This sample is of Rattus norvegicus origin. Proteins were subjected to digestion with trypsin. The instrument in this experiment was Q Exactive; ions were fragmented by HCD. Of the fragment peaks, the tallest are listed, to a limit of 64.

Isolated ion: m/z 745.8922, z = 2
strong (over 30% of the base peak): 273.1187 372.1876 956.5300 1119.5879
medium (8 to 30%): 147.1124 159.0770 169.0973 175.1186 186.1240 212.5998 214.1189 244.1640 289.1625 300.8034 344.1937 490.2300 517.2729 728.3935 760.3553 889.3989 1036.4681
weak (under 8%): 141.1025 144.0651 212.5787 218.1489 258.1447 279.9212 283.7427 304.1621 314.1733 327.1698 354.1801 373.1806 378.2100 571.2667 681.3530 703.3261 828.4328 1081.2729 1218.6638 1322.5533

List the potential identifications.
SANVYPNFRPTPK - firm

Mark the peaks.
y1 147.1124
b2 159.0770
int. NV-CO 186.1240
int. NV 214.1189
y2 244.1640
b3 273.1187
a4 344.1937
b4-H2O 354.1801
b4 372.1876
y8 956.5300
y9 1119.5879
y10 1218.6638